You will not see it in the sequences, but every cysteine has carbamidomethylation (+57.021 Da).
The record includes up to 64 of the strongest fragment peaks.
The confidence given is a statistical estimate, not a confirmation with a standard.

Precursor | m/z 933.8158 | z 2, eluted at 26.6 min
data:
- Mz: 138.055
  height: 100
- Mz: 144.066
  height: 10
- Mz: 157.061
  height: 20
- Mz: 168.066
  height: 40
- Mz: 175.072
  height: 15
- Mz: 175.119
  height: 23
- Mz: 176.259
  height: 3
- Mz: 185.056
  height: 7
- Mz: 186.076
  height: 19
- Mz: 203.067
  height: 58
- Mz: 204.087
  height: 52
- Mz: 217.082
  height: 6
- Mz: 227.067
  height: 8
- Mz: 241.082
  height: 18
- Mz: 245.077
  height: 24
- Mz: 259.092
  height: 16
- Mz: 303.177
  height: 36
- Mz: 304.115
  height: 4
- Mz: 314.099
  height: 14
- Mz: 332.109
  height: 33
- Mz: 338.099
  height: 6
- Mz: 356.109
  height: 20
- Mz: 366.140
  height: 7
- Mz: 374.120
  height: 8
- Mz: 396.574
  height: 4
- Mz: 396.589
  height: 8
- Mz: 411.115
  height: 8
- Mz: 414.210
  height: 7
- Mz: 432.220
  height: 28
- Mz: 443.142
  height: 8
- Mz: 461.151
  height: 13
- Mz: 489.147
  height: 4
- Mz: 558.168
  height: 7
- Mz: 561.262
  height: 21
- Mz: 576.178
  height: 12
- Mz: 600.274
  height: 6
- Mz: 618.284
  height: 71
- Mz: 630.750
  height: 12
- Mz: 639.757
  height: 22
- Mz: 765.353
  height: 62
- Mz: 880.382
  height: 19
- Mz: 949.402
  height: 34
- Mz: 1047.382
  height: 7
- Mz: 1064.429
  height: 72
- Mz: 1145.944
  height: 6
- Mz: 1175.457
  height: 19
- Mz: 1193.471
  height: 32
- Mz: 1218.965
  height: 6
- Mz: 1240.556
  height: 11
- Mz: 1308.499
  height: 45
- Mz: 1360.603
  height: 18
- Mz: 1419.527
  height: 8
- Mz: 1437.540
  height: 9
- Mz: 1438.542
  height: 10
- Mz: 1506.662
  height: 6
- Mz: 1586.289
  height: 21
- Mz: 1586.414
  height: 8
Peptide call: SDEEDEDS(ph)DFGEEQR
ID confidence: 0.99
Alternatives: none in contention
Theoretical neutral mass: 1865.6113 Da
Error: +3.1 ppm
Share of listed intensity explained: 65%
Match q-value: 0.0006
Protein: Glycerol-3-phosphate acyltransferase 1, mitochondrial (GPAM, Q9HCL2)
Residues: 688-702
Measured neutral mass: 1865.617 Da
Order not shown by the fragments: S1-D2, E6-D7
Matched peaks:
175.072 → a2
175.119 → y1
185.056 → b2-H2O
203.067 → b2
217.082 → DE-CO internal
227.067 → DE-H2O internal
241.082 → EE-H2O internal
245.077 → DE internal
259.092 → EE internal
303.177 → y2
304.115 → a3
314.099 → b3-H2O
332.109 → b3
356.109 → DEE-H2O internal
374.120 → DEE internal
414.210 → y3-H2O
432.220 → y3
443.142 → b4-H2O
461.151 → b4
489.147 → DEED internal
558.168 → b5-H2O
561.262 → y4
576.178 → b5
600.274 → y5-H2O
618.284 → y5
765.353 → y6
880.382 → y7
949.402 → y8-H3PO4
1047.382 → y8
1064.429 → y9-H3PO4
1193.471 → y10-H3PO4
1308.499 → y11-H3PO4
1437.540 → y12-H3PO4
1438.542 → y12-H3PO4+i

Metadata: Derived from Homo sapiens. HA-RelA U2OS lysates; anti-HA magnetic bead IP, RapiGest elution, trypsin digestion, TiO2 phosphopeptide enrichment; nanoLC C18 80 min gradient on Q Exactive HF, DDA top 10. Enzymatic digestion was performed using trypsin. These are HCD spectra acquired on Q Exactive HF.